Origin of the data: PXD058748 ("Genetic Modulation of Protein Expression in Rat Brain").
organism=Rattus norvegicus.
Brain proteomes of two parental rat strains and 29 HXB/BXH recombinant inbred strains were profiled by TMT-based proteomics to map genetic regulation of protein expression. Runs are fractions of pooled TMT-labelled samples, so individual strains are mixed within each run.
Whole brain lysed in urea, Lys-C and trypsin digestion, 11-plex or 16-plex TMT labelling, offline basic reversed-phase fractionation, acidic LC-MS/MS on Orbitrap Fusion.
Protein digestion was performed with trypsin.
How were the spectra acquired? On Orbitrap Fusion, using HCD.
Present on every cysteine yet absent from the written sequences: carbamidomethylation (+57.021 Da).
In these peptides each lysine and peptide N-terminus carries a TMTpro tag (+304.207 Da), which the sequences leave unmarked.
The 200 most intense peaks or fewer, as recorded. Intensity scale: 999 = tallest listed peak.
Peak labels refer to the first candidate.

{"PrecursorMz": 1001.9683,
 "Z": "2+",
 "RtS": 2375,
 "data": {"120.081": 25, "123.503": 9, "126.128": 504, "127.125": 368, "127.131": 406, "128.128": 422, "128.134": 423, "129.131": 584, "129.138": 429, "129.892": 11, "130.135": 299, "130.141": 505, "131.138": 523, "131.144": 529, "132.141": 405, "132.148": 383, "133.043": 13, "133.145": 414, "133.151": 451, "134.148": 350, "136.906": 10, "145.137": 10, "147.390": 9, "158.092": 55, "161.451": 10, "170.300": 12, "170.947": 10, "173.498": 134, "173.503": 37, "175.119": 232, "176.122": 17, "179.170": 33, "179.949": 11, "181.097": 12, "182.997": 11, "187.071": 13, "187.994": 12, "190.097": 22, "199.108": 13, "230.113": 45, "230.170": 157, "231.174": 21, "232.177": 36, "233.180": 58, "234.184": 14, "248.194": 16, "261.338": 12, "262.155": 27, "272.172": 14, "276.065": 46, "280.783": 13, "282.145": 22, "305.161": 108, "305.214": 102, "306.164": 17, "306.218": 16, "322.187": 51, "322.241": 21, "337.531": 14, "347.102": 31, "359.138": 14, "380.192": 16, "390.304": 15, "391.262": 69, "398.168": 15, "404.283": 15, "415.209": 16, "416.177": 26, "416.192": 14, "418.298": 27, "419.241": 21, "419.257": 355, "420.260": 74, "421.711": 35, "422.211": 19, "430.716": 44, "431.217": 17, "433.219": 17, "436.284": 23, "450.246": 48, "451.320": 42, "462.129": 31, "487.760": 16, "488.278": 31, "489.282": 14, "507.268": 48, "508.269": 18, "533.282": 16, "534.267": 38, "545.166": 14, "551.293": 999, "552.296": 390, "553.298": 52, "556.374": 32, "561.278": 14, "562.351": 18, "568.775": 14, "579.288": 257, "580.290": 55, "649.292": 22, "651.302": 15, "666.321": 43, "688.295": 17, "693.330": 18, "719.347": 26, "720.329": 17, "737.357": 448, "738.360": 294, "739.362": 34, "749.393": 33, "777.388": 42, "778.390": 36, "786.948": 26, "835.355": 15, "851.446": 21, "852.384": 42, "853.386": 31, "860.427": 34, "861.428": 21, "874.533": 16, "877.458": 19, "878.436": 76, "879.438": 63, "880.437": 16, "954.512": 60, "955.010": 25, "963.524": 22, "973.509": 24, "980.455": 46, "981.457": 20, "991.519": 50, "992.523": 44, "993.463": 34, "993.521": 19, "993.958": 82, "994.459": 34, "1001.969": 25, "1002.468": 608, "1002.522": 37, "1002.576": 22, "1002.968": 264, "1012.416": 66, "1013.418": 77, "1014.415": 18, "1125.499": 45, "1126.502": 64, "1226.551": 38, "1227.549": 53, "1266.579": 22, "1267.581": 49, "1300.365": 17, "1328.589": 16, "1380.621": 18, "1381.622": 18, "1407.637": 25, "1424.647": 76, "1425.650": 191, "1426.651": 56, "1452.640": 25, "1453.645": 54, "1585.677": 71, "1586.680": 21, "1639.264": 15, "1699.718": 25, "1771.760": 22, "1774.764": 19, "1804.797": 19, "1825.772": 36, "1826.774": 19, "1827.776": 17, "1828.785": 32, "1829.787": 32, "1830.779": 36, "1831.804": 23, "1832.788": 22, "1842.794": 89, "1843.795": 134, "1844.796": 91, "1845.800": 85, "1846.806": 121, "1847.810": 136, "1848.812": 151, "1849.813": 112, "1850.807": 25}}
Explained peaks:
F immonium: 120.081
reporter ion: 126.128
reporter ion: 127.125
reporter ion: 127.131
reporter ion: 128.128
reporter ion: 128.134
reporter ion: 129.131
reporter ion: 129.138
reporter ion: 130.135
reporter ion: 130.141
reporter ion: 131.138
reporter ion: 131.144
reporter ion: 132.141
reporter ion: 132.148
C(cam) immonium: 133.043
reporter ion: 133.145
reporter ion: 133.151
reporter ion: 134.148
y1-NH3: 158.092
y1: 175.119
y1 13C: 176.122
PT-H2O internal: 181.097
DA internal: 187.071
PT internal: 199.108
TQ internal: 230.113
CD internal: 276.065
y2-NH3: 305.161
intact tag: 305.214
y2-NH3 13C: 306.164
intact tag 13C: 306.218
y2: 322.187
CDA internal: 347.102
CPT internal: 359.138
a1: 391.262
ADTQ internal: 416.177
b1: 419.257
b1 13C: 420.260
y3-NH3: 433.219
y3: 450.246
CDAD internal: 462.129
y4-H2O: 533.282
y4-NH3: 534.267
y4: 551.293
y4 13C: 552.296
y4 13C2: 553.298
b2-H2O: 561.278
b2: 579.288
b2 13C: 580.290
y5-NH3: 649.292
y5: 666.321
PTTICD internal: 688.295
y6-H2O: 719.347
y6-NH3: 720.329
y6: 737.357
y6 13C: 738.360
y6 13C2: 739.362
a4: 749.393
b4: 777.388
b4 13C: 778.390
y7-NH3: 835.355
y7: 852.384
y7 13C: 853.386
b5-H2O: 860.427
b5-H2O 13C: 861.428
b5: 878.436
b5 13C: 879.438
b5 13C2: 880.437
a6: 963.524
b6-H2O: 973.509
b6: 991.519
b6 13C: 992.523
prec-NH3²⁺: 993.463
b6 13C2: 993.521
prec²⁺: 1001.969
y8: 1012.416
y8 13C: 1013.418
y8 13C2: 1014.415
y9: 1125.499
y10: 1226.551
y10 13C: 1227.549
b8: 1266.579
y12: 1424.647
b10: 1452.640
Possible identities:
1. NCPTTICDADTQFR, confident, 99%
Modified residues: only the fixed ones
Calculated mass: 2001.9209 Da
Precursor mass error: +0.6 ppm
Cleavages seen: 12 of 13
Precursor neutral mass: 2001.922 Da